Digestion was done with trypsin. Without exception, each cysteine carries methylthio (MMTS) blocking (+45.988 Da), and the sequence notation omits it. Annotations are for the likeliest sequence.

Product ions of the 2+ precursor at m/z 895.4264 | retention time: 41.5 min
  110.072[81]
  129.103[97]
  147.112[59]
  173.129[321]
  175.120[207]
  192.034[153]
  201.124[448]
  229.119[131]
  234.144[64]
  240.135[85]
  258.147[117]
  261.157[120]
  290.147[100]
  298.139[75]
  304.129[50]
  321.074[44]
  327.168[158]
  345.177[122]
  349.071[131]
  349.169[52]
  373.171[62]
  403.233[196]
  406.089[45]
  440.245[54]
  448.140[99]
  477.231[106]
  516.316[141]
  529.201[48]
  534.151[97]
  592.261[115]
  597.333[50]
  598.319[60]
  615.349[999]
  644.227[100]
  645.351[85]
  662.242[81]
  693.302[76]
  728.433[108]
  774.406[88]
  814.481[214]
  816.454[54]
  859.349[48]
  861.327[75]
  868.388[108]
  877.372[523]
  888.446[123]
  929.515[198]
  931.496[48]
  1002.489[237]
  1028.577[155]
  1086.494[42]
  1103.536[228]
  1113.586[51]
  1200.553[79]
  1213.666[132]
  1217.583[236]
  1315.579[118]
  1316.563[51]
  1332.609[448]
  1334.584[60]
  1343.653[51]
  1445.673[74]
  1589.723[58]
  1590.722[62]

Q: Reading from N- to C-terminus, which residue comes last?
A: It is arginine (R).

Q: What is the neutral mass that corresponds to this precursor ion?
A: It comes to 1788.838 Da, via (m/z − 1.00728) × 2.

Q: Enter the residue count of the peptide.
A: A total of 16 residues.

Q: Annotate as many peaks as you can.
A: 175.120 (y1 +R), 290.147 (y2 +D), 403.233 (y3 +L), 516.316 (y4 +I), 774.406 (y6 +EE), 888.446 (y7 +N), 1002.489 (y8 +N), 1103.536 (y9 +T), 1217.583 (y10 +N), 1332.609 (y11 +D), 201.124 (b2 +SL), 258.147 (b3 +G), 345.177 (b4 +S), 1200.553 (y10-NH3), 1315.579 (y11-NH3), 240.135 (b3-H2O), 327.168 (b4-H2O), 173.129 (a2), 229.119 (int. ID), 373.171 (int. GSID)

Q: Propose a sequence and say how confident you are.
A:
1) SLGSIDNTNNEEILDR (very likely)

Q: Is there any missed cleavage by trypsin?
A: No missed cleavages.